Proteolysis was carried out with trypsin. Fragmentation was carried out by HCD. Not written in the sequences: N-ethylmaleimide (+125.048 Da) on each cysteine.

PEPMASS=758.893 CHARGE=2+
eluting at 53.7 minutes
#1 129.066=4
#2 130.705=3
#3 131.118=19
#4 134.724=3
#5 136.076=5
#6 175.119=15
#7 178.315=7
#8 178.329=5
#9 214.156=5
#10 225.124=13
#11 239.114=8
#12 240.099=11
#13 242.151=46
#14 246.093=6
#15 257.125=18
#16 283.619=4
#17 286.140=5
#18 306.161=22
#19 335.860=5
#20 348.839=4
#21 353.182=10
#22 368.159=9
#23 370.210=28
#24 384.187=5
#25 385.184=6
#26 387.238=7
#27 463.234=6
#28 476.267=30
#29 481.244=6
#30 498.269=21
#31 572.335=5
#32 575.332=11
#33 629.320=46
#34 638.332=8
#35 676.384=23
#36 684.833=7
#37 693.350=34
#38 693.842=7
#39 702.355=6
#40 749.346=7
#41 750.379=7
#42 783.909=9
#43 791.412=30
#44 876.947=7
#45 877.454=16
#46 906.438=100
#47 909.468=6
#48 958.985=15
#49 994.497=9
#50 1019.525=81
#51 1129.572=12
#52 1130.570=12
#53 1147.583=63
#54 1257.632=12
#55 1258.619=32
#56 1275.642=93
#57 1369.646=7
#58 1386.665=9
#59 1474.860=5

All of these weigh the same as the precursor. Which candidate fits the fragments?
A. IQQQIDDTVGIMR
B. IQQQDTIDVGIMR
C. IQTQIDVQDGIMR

A (IQQQIDDTVGIMR). The b and y ions that match come to 14 for A, 12 for B and 7 for C.

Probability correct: 0.99
Peak annotations:
906.438	y8
1275.642	y11
1019.525	y9
1147.583	y10
242.151	b2
629.320	y11-H2O 2+
693.350	y12-H2O 2+
1258.619	y11-NH3
791.412	y7
476.267	y4
370.210	b3
676.384	y6
306.161	y2
498.269	b4
257.125	int. QQ
175.119	y1
225.124	b2-NH3
1130.570	y10-H2O isotope
1257.632	y11-H2O
1129.572	y10-H2O
575.332	y5
353.182	b3-NH3
1386.665	y12-NH3
693.842	y12-NH3 2+
750.379	precursor-NH3 2+
481.244	b4-NH3
702.355	y12 2+
385.184	int. QQQ
214.156	a2